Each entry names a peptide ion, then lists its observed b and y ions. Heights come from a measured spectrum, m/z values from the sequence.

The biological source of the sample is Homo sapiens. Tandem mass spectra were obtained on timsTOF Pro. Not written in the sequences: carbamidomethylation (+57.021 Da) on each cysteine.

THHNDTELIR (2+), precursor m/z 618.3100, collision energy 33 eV
239.114/100 <b2>
376.173/86 <b3>
835.333/79 <b7>
631.377/66 <y5>
860.447/38 <y7>
746.404/31 <y6>
997.506/17 <y8>

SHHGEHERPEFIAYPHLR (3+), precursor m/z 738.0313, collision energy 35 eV
548.221/100 <b5>
764.407/88 <y12²⁺>
994.498/81 <y16²⁺>
508.787/68 <y8²⁺>
699.886/67 <y11²⁺>
672.297/63 <b11²⁺>
764.358/63 <b13²⁺>
728.839/53 <b12²⁺>
756.415/51 <y6>
522.315/44 <y4>
925.968/40 <y15²⁺>
425.262/13 <y3>
894.416/13 <b15²⁺>

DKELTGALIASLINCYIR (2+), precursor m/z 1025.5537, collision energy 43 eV
715.362/100 <b7>
373.172/81 <b3>
1012.567/79 <b10>
451.266/63 <y3>
941.530/61 <b9>
587.304/58 <b5>
951.508/57 <y7>
486.256/56 <b4>
1222.661/53 <y10>
725.340/49 <y5>
1109.577/42 <y9>
244.129/29 <b2>
288.203/29 <y2>
1335.745/29 <y11>
838.424/26 <y6>
1038.540/26 <y8>
1099.599/23 <b11>
1463.804/23 <y13>
828.446/22 <b8>
611.297/13 <y4>
644.325/11 <b6>

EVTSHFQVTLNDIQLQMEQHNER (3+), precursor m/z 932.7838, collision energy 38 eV
418.204/100 <y3>
934.950/95 <y15²⁺>
701.325/85 <b6>
1190.073/82 <b20²⁺>
984.484/80 <y16²⁺>
928.452/71 <b8>
683.322/47 <y5>
656.807/40 <y10²⁺>
1122.047/40 <y18²⁺>
554.257/24 <b5>
943.405/24 <y7>
1484.738/22 <b13>
1048.513/18 <y17²⁺>
1142.584/18 <b10>

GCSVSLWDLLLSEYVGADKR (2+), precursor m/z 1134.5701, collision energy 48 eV
303.214/100 <y2>
1024.506/88 <y9>
546.299/84 <y5>
418.241/51 <y3>
1137.590/43 <y10>
1478.785/41 <y13>
645.368/35 <y6>
604.276/34 <b6>
937.474/32 <y8>
808.431/29 <y7>
491.192/27 <b5>
790.355/26 <b7>
1018.466/14 <b9>

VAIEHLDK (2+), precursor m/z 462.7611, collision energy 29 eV
641.325/100 <y5>
512.283/42 <y4>
754.409/26 <y6>
375.224/24 <y3>
825.446/23 <y7>
778.409/14 <b7>

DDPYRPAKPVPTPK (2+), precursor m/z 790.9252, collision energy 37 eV
328.114/100 <b3>
638.387/76 <y6>
541.334/67 <y5>
1337.685/67 <b12>
244.166/54 <y2>
815.368/54 <b7>
943.463/51 <b8>
442.266/44 <y4>
1139.584/40 <b10>

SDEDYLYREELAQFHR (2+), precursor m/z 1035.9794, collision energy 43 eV
723.283/100 <b6>
771.426/75 <y6>
610.199/58 <b5>
658.342/45 <y5>
900.469/45 <y7>
459.246/20 <y3>
1029.511/18 <y8>

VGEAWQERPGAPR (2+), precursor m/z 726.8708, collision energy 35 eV
286.140/100 <b3>
497.283/96 <y5>
400.230/87 <y4>
272.172/80 <y2>
956.458/49 <b8>
543.256/44 <b5>
653.384/31 <y6>
1096.565/24 <y9>
671.315/11 <b6>
1181.570/11 <b11>

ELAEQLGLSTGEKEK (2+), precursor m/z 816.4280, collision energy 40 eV
948.500/100 <y9>
778.394/61 <y7>
276.155/58 <y2>
404.250/54 <y3>
314.171/48 <b3>
1061.584/46 <y10>
571.272/41 <b5>
443.214/35 <b4>
590.314/34 <y5>
1042.542/34 <b10>
691.362/31 <y6>
891.478/30 <y8>
1189.642/28 <y11>
684.356/26 <b6>
741.378/15 <b7>
854.462/15 <b8>
1099.563/15 <b11>
243.134/14 <b2>
1318.685/8 <y12>

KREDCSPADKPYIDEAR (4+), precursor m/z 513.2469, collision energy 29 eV
863.426/100 <y7>
603.310/81 <y5>
490.226/73 <y4>
766.373/55 <y6>
375.199/52 <y3>
529.273/50 <b4>
345.155/42 <b5²⁺>
496.264/38 <y8²⁺>
265.140/36 <b4²⁺>
553.777/32 <y9²⁺>
637.822/32 <y11²⁺>
437.198/28 <b7²⁺>
681.338/27 <y12²⁺>
689.304/25 <b5>
991.521/25 <y8>
642.804/24 <b11²⁺>
1177.585/23 <y10>
589.296/23 <y10²⁺>
246.156/20 <y2>
873.388/20 <b7>
1059.452/19 <b9>
944.425/17 <b8>
776.336/15 <b6>
432.217/12 <y7²⁺>
414.246/11 <b3>
594.277/10 <b10²⁺>
388.671/9 <b6²⁺>
530.230/5 <b9²⁺>
285.203/4 <b2>
1106.548/4 <y9>